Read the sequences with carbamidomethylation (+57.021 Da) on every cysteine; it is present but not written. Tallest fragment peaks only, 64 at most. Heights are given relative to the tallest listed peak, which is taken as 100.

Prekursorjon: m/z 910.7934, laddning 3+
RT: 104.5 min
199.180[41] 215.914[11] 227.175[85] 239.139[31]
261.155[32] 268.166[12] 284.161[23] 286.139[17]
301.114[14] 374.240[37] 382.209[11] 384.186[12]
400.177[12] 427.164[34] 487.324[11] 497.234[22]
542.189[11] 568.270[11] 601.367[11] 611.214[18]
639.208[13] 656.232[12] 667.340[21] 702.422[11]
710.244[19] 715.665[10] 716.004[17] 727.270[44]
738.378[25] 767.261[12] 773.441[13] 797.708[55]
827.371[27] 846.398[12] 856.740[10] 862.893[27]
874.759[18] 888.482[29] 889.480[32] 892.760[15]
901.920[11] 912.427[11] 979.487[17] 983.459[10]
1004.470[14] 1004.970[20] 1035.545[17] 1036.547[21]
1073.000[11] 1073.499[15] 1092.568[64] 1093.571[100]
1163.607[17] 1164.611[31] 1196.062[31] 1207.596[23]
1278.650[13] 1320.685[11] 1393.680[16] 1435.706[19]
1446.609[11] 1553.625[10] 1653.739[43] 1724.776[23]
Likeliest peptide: ILIPGINDAVAPVTDEEHALYDHID (confidence 90%)
Modified residues: none; Formula: C122H188N30O41; Monoisotopic mass: 2729.3548 Da; Precursor mass error: +1.3 ppm; Share of listed intensity explained: 32%; Source protein: Cytosolic non-specific dipeptidase (Cndp2, Q9D1A2); Organism: Mus musculus; Observed mass: 2729.358 Da; Cleavage: one end was not made by the enzyme
Fragment matches: 227.175 b2 | 797.708 y22^3 | 1653.739 y14 | 199.180 a2 | 1196.062 y22^2 | 827.371 y14^2 | 862.893 y15^2 | 1724.776 y15 | 497.234 int PGIND | 286.139 int DAV | 301.114 int NDA | 268.166 int IPG | 846.398 y7 | 384.186 y3 | 568.270 int PGINDA | 912.427 y16^2 | 382.209 int PGIN | 983.459 y8

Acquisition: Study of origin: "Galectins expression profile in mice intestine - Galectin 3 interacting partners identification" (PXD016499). Sample species: Mus musculus. The sample: strain: C57BL/6; material: jejunum enterocytes. The protease used was trypsin. MS/MS fragmentation: HCD.